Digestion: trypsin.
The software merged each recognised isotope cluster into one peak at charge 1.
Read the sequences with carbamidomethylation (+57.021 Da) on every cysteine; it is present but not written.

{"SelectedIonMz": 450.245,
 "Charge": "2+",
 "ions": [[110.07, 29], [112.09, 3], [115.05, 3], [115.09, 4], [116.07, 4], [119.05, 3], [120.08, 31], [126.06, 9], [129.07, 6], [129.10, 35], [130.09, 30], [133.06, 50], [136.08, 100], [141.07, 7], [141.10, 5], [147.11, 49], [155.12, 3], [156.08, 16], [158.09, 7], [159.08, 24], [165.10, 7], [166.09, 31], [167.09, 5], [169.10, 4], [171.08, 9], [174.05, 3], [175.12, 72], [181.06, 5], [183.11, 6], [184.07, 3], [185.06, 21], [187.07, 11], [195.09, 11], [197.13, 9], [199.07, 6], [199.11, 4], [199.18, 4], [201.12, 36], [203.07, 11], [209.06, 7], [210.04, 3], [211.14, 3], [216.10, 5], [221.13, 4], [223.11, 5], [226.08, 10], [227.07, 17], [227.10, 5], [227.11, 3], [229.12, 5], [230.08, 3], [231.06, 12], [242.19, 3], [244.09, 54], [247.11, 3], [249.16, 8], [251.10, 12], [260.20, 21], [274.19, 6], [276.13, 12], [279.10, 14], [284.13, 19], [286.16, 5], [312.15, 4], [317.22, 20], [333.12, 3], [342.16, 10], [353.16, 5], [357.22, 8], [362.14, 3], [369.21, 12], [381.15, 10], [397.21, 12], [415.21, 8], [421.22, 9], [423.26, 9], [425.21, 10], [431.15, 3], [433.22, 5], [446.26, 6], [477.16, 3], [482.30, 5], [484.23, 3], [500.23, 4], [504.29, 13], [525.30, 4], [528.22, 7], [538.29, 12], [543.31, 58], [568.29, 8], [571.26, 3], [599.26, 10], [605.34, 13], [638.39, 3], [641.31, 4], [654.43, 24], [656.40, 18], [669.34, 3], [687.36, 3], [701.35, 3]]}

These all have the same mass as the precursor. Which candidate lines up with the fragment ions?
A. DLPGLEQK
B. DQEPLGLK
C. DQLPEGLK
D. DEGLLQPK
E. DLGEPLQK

DQLPEGLK, candidate C. b and y ions matched: 2 for A, 5 for B, 7 for C, 1 for D and 2 for E.

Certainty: confident, 99%
Annotated peaks:
147.11: y1
260.20: y2
317.22: y3
446.26: y4
543.31: y5
656.40: y6
244.09: b2
129.10: y1-H2O
130.09: y1-NH3
242.19: y2-H2O
525.30: y5-H2O
638.39: y6-H2O
226.08: b2-H2O
227.07: b2-NH3
216.10: a2
284.13: internal PEG
397.21: internal LPEG